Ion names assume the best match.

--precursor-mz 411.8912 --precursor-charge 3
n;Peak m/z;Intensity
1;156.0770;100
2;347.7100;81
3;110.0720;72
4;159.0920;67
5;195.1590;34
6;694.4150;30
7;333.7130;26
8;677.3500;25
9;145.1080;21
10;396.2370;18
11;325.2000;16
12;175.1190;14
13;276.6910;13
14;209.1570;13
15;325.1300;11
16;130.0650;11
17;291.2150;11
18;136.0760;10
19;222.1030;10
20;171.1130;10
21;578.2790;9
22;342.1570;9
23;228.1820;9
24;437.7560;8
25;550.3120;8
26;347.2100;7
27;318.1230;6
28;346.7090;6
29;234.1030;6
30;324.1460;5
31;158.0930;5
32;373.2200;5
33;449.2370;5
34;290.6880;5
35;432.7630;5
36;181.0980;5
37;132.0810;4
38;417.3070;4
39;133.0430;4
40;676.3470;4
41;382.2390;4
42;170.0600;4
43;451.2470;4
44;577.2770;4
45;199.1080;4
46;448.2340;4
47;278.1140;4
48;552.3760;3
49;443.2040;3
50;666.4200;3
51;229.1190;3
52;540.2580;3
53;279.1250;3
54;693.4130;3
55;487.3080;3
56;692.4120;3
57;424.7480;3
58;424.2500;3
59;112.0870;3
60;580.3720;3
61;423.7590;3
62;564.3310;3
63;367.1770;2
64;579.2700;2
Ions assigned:
m/z 156.08: y1
m/z 342.16: y2
m/z 443.20: y3
m/z 222.10: y3++
m/z 540.26: y4
m/z 417.31: b1
m/z 209.16: b1++
m/z 580.37: b2
m/z 290.69: b2++
m/z 694.42: b3
m/z 347.71: b3++
m/z 396.24: b4++
m/z 324.15: y2-H2O
m/z 437.76: b5-H2O++
m/z 552.38: a2
m/z 666.42: a3
m/z 171.11: int. PT-CO
m/z 181.10: int. PT-H2O
m/z 199.11: int. PT
m/z 278.11: int. YN
m/z 110.07: imm(H)
m/z 136.08: imm(Y)
m/z 159.09: imm(W)
m/z 145.11: whole tag
Rank 1: [+144.1021]-K[+144.1021]YNPTWH [95%]
Modified residues: an iTRAQ 4-plex tag on the N-terminus and an iTRAQ 4-plex tag on K1
Formula: C53[13C]6H84N14[15N]2O13
Explained intensity: 63%
Backbone bonds with an ion: 6 of 6
Peptide ends: one end was not made by the enzyme
Stretches of unproven order: none

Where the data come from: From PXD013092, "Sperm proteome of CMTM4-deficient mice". In terms of species, the sample is from Mus musculus. Recorded for this sample: material: sperm; itraq mix: Cmtm4 knockout and wild type. Protein digestion was performed with trypsin. Instrument | Q Exactive.